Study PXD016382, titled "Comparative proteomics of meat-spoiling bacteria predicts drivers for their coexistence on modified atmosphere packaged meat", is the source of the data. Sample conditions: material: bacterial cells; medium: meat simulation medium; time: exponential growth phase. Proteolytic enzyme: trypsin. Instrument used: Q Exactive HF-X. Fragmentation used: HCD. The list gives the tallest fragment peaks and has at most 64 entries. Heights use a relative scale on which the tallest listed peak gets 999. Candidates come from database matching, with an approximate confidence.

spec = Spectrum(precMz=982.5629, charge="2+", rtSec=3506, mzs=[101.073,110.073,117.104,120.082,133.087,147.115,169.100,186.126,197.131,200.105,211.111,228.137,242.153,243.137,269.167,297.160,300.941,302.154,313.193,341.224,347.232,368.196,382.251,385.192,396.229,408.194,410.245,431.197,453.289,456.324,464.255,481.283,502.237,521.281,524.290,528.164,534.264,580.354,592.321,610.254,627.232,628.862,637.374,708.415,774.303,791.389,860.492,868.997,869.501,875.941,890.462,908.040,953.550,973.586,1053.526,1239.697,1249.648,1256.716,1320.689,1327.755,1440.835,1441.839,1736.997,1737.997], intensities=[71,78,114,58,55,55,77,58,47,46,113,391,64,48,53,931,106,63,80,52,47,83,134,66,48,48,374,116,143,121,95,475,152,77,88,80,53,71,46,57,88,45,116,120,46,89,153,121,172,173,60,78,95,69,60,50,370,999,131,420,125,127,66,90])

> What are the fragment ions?
m/z 101.073: Imm-Q
m/z 147.115: y(1)+
m/z 211.111: b(2)-NH3+
m/z 228.137: b(2)+
m/z 297.160: internal QPA
m/z 313.193: internal AQI
m/z 347.232: y(3)+
m/z 396.229: b(4)+
m/z 410.245: internal PAQI
m/z 481.283: internal PAQIA
m/z 524.290: b(5)+
m/z 628.862: y(11)++
m/z 637.374: b(6)+
m/z 708.415: b(7)+
m/z 860.492: y(8)+
m/z 868.997: y(16)++
m/z 869.501: y(16)++ isotope
m/z 973.586: y(9)+
m/z 1239.697: y(11)-NH3+
m/z 1256.716: y(11)+
m/z 1327.755: y(12)+
m/z 1440.835: y(13)+
m/z 1441.839: y(13)+ isotope
m/z 1736.997: y(16)+
m/z 1737.997: y(16)+ isotope

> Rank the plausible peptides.
  VQPAQIAPWLNTNLATVK - very high, 99%
Likely interfering peptide: LTPGFEAPVYVAWSASNR, charge 2, m/z 983.01; its peaks: y(7)+ 791.389, y(8)+ 890.462, y(9)+ 1053.526, y(11)+ 1249.648, y(12)+ 1320.689